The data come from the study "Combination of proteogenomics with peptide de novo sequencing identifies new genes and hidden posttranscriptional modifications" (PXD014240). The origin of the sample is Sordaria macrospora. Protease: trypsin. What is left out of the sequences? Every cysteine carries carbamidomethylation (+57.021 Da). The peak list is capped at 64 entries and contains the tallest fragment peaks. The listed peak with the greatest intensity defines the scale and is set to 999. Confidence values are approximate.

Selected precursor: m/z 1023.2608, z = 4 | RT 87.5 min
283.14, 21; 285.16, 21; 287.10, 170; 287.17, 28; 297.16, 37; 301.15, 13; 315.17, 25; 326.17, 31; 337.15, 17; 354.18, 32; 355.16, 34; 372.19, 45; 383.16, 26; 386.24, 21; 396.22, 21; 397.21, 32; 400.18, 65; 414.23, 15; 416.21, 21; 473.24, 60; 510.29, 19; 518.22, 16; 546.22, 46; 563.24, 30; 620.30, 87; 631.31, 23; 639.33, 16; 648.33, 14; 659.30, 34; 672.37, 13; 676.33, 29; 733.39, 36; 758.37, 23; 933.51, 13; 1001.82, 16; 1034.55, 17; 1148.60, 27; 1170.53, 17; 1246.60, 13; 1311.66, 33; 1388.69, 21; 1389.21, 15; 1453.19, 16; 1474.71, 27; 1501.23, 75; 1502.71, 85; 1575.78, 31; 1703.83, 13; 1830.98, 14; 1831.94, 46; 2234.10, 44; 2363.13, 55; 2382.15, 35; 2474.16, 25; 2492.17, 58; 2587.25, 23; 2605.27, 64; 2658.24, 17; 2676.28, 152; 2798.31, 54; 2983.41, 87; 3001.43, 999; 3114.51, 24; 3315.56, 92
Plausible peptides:
1. DNGIYLVGGSIPEVAIEEGTEDKKTYYNTSLIFGPDGK [98%]
PTMs: none; Calculated mass: 4089.0106 Da; Intensity explained: 83%; Bond coverage: 24 of 37; Observed mass: 4089.014 Da; Order not fixed by the main ion series: D1-G3, G8-S10, P12-V14, G19-D22, S30-L31, P35-K38
Marked peaks:
- internal NGI, 285.16
- b3, 287.10
- y3-H2O, 301.15
- internal GGSI, 315.17
- internal PEV, 326.17
- a4, 372.19
- b4-NH3, 383.16
- internal PEVA, 397.21
- b4, 400.18
- y4, 416.21
- y5, 473.24
- internal PEVAI, 510.29
- b5-NH3, 546.22
- b5, 563.24
- y6, 620.30
- internal PEVAIE, 639.33
- a6, 648.33
- b6-NH3, 659.30
- b6, 676.33
- y7, 733.39
- b7-NH3, 758.37
- y9, 933.51
- y10, 1034.55
- y11, 1148.60
- y22²⁺, 1246.60
- y12, 1311.66
- y13, 1474.71
- y27²⁺, 1501.23
- y14, 1575.78
- y15, 1703.83
- y16, 1831.94
- y20, 2234.10
- y21, 2363.13
- y22-H2O, 2474.16
- y22, 2492.17
- y23-H2O, 2587.25
- y23, 2605.27
- y24-H2O, 2658.24
- y24, 2676.28
- y27-H2O, 2983.41
- y27, 3001.43
- y28, 3114.51
- y31, 3315.56